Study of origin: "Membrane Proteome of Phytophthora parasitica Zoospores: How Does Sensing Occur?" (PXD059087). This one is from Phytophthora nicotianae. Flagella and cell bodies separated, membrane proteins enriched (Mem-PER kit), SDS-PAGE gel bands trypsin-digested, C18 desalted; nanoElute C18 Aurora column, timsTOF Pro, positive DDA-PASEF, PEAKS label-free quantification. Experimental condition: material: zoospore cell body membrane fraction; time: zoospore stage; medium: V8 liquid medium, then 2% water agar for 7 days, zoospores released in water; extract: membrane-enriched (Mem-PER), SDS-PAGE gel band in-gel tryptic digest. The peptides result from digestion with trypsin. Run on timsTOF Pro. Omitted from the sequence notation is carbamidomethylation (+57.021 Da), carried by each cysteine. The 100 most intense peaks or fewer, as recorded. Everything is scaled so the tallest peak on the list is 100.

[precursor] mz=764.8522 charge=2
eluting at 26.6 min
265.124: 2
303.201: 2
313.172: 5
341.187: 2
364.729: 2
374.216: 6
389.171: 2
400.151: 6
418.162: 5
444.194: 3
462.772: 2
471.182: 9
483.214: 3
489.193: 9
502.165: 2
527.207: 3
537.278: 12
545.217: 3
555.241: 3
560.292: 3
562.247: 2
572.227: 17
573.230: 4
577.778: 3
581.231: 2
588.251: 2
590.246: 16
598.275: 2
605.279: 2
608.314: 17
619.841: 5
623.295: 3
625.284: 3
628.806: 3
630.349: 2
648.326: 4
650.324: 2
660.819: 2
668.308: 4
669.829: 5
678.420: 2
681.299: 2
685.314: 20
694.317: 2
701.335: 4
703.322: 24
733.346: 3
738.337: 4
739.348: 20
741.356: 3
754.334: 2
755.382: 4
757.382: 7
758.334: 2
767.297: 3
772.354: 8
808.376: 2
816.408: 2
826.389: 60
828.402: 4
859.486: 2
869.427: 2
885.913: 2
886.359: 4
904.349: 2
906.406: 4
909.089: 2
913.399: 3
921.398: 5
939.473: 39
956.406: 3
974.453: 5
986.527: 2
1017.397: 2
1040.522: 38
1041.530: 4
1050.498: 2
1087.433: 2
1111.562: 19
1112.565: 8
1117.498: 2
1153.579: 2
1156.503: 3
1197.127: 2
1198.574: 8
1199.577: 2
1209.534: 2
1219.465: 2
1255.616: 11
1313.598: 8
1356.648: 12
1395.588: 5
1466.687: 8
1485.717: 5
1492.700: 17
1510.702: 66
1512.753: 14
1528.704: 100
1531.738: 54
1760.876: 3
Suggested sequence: N[+0.9840]GTGSATLSMAYAGAR
Est. probability: 0.99
Modified residues: deamidation on N1; Chemical formula: C62H101N19O24S; Monoisotopic mass: 1527.6988 Da; Mass error: -5.8 ppm; Share of listed intensity explained: 58%; Order taken from the database: N1-G2, A13-R16
Ions assigned:
374.216,y4
400.151,b5-H2O
418.162,b5
471.182,b6-H2O
489.193,b6
537.278,y5
562.247,a7
572.227,b7-H2O
573.230,b7-H2O isotope
590.246,b7
608.314,y6
669.829,y14-H2O++
685.314,b8-H2O
703.322,b8
739.348,y7
772.354,b9-H2O
808.376,y8-H2O
826.389,y8
921.398,b10
939.473,y9
1040.522,y10
1041.530,y10 isotope
1111.562,y11
1112.565,y11 isotope
1198.574,y12
1199.577,y12 isotope
1209.534,b13-NH3
1255.616,y13
1356.648,y14
1528.704,prec